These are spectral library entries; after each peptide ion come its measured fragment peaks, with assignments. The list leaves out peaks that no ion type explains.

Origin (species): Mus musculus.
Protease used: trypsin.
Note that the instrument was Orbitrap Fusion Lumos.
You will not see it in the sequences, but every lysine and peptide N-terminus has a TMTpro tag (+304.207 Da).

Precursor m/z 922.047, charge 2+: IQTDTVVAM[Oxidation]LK
(305.21 0.667) <intact tag>
(390.30 0.478) <a1>
(418.30 1.000) <b1>
(451.32 0.940) <y1>
(546.36 0.518) <b2>
(564.40 0.396) <y2>
(647.44 0.369) <y3-CH4SO>
(711.44 0.229) <y3>
(718.48 0.544) <y4-CH4SO>
(762.43 0.656) <b4>
(782.48 0.311) <y4>
(817.54 0.398) <y5-CH4SO>
(845.47 0.158) <b5-H2O>
(863.48 0.501) <b5>
(881.54 0.267) <y5>
(934.55 0.184) <a6>
(944.53 0.209) <b6-H2O>
(962.55 0.779) <b6>
(1017.66 0.213) <y7-CH4SO>
(1033.62 0.134) <a7>
(1061.61 0.776) <b7>
(1132.65 0.653) <b8>
(1215.69 0.258) <b9-CH4SO>
(1233.73 0.105) <y9-CH4SO>
(1361.79 0.121) <y10-CH4SO>
Reliability: confident, 99%

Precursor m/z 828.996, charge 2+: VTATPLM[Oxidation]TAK
(305.21 0.387) <intact tag>
(376.29 0.431) <a1>
(404.28 0.864) <b1>
(451.32 0.547) <y1>
(505.33 0.404) <b2>
(522.36 0.391) <y2>
(548.37 0.100) <a3>
(558.36 0.099) <b3-H2O>
(576.37 0.511) <b3>
(623.40 0.343) <y3>
(649.42 0.134) <a4>
(659.40 0.135) <b4-H2O>
(677.41 1.000) <b4>
(706.44 0.306) <y4-CH4SO>
(859.56 0.087) <a6>
(887.55 0.215) <b6>
(916.58 0.901) <y6-CH4SO>
(970.58 0.106) <b7-CH4SO>
(980.57 0.357) <y6>
(1017.62 0.177) <y7-CH4SO>
(1081.62 0.076) <y7>
(1088.66 0.097) <y8-CH4SO>
(1189.71 0.221) <y9-CH4SO>
(1253.70 0.088) <y9>
Reliability: confident, 99%

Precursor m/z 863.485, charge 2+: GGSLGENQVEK
(305.21 0.718) <intact tag>
(362.24 0.331) <b1>
(419.26 0.251) <b2>
(451.32 1.000) <y1>
(478.29 0.179) <a3>
(506.29 0.751) <b3>
(580.36 0.863) <y2>
(591.38 0.293) <a4>
(619.37 0.577) <b4>
(676.40 0.337) <b5>
(679.43 0.518) <y3>
(777.44 0.234) <a6>
(805.44 0.563) <b6>
(807.49 0.205) <y4>
(919.48 0.602) <b7>
(921.53 0.300) <y5>
(1019.54 0.275) <a8>
(1047.54 0.869) <b8>
(1107.60 0.350) <y7>
(1146.61 0.576) <b9>
(1275.65 0.445) <b10>
Reliability: confident, 99%

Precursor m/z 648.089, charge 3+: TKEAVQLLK
(305.21 0.356) <intact tag>
(406.26 0.112) <b1>
(451.32 1.000) <y1>
(564.40 0.720) <y2>
(677.49 0.326) <y3>
(788.52 0.135) <y4-NH3>
(805.55 0.331) <y4>
(904.62 0.165) <y5>
(967.61 0.313) <b3>
(975.65 0.119) <y6>
(1010.65 0.126) <a4>
(1038.64 0.649) <b4>
(1109.72 0.163) <a5>
(1137.71 0.622) <b5>
(1265.77 0.891) <b6>
(1350.86 0.091) <a7>
(1378.85 0.517) <b7>
(1491.94 0.198) <b8>
Reliability: confident, 99%

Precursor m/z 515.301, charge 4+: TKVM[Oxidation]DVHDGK
(110.07 0.449) <immonium H>
(237.13 0.173) <int. VH>
(253.09 0.070) <int. HD>
(305.21 0.124) <intact tag>
(451.32 0.144) <y1>
(508.34 0.680) <y2>
(623.37 0.854) <y3>
(742.42 0.112) <y4-H2O>
(760.43 0.573) <y4>
(838.56 0.103) <b2>
(859.49 0.244) <y5>
(909.64 0.220) <a3>
(937.63 0.230) <b3>
(1135.69 1.000) <b5-CH4SO>
(1199.69 0.767) <b5>
(1234.76 0.294) <b6-CH4SO>
(1298.76 0.279) <b6>
(1486.85 0.116) <b8-CH4SO>
(1550.85 0.071) <b8>
Reliability: confident, 99%